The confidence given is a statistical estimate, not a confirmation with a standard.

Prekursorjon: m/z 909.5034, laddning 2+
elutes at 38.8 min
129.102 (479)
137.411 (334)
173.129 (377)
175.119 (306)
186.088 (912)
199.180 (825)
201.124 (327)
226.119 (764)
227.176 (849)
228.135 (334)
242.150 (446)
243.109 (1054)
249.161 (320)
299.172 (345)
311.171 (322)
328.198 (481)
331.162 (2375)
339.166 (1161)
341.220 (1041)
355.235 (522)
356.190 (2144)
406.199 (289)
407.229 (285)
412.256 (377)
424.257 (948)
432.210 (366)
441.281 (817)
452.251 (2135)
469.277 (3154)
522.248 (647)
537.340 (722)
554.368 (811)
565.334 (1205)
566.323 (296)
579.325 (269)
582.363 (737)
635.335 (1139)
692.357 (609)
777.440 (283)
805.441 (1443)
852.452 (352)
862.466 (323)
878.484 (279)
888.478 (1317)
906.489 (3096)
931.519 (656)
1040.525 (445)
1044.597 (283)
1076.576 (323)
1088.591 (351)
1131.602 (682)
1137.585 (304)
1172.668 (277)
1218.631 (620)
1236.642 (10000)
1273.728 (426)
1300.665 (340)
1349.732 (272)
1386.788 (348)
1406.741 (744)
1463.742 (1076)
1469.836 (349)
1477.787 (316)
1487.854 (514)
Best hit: ILNAGIPVMGHLGLTPQS
Match confidence: 99%
Lower-ranked matches: nothing close
Molecular formula: C81H136N22O23S
Precursor mass error: +2.9 ppm
Matched intensity: 61%
Protein: 3-methyl-2-oxobutanoate hydroxymethyltransferase (panB, F0RAC9)
Location: 135-152
Observed mass: 1816.992 Da
What each peak is:
129.102 (479) "unknown"
137.411 (334) "unknown"
173.129 (377) "unknown"
175.119 (306) "unknown"
186.088 (912) "internal NA"
199.180 (825) "a(2)"
201.124 (327) "unknown"
226.119 (764) "internal PQ"
227.176 (849) "b(2)"
228.135 (334) "internal LN"
242.150 (446) "internal AGI"
243.109 (1054) "internal NAG"
249.161 (320) "unknown"
299.172 (345) "internal LNA"
311.171 (322) "unknown"
328.198 (481) "unknown"
331.162 (2375) "y(3)"
339.166 (1161) "unknown"
341.220 (1041) "b(3)"
355.235 (522) "unknown"
356.190 (2144) "unknown"
406.199 (289) "unknown"
407.229 (285) "unknown"
412.256 (377) "b(4)"
424.257 (948) "unknown"
432.210 (366) "y(4)"
441.281 (817) "a(5)"
452.251 (2135) "b(5)-NH3"
469.277 (3154) "b(5)"
522.248 (647) "internal PVMGH"
537.340 (722) "unknown"
554.368 (811) "a(6)"
565.334 (1205) "b(6)-NH3"
566.323 (296) "unknown"
579.325 (269) "unknown"
582.363 (737) "b(6)"
635.335 (1139) "internal PVMGHL"
692.357 (609) "unknown"
777.440 (283) "unknown"
805.441 (1443) "unknown"
852.452 (352) "y(8)"
862.466 (323) "unknown"
878.484 (279) "unknown"
888.478 (1317) "unknown"
906.489 (3096) "unknown"
931.519 (656) "unknown"
1040.525 (445) "y(10)"
1044.597 (283) "unknown"
1076.576 (323) "unknown"
1088.591 (351) "unknown"
1131.602 (682) "unknown"
1137.585 (304) "unknown"
1172.668 (277) "unknown"
1218.631 (620) "y(12)-H2O"
1236.642 (10000) "y(12)"
1273.728 (426) "unknown"
1300.665 (340) "unknown"
1349.732 (272) "y(13)"
1386.788 (348) "b(14)"
1406.741 (744) "y(14)"
1463.742 (1076) "unknown"
1469.836 (349) "b(15)-H2O"
1477.787 (316) "y(15)"
1487.854 (514) "b(15)"

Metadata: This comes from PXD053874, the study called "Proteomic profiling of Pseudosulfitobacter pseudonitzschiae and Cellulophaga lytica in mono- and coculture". Species listed for the study: Cellulophaga lytica and Pseudosulfitobacter pseudonitzschiae. Sample details: material: cells from agar colonies; medium: RMAR agar (1.2% agar). The digest was prepared with trypsin. The spectra come from Orbitrap Exploris 480, and fragmentation was by HCD.